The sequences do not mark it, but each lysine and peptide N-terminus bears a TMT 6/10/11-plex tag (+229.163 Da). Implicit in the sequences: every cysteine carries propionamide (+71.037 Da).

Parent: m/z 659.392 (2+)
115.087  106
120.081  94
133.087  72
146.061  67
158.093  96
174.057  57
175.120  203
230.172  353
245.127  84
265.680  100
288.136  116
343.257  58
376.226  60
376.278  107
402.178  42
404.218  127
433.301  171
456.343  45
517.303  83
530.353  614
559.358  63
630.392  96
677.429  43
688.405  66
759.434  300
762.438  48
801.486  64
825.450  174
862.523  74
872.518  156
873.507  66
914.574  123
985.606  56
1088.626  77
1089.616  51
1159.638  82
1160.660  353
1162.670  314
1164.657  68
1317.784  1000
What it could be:
1. CLIEILASR (almost certain, 99%)
Modifications: only the fixed ones | Molecular formula: C55[13C]4H105N14[15N]O16S | Calculated mass: 1316.7689 Da | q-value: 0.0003 | Neutral mass: 1316.769 Da | Residues whose order the peaks leave open: A7-S8
Marked peaks: y(1) +R = 175.120; y(5) = 559.358; y(6) +E = 688.405; y(7) +I = 801.486; y(8) +L = 914.574; b(1) +C = 404.218; b(2) +L = 517.303; b(3) +I = 630.392; b(4) +E = 759.434; b(5) +I = 872.518; b(6) +L = 985.606; y(1)-NH3 = 158.093; y(2)-NH3 = 245.127; a(1) = 376.226; precursor = 1317.784; cleaved tag = 230.172

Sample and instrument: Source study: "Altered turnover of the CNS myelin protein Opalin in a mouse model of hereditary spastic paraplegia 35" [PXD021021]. The analysed material came from Mus musculus. Recorded for this sample: material: brain myelin; mixed conditions: wild type and FA2H knockout at 6, 13 and 17 months. The enzyme used for digestion was trypsin. Instrument | LTQ Orbitrap Velos. Fragment m/z values are singly charged equivalents where a charge could be assigned, and as recorded otherwise.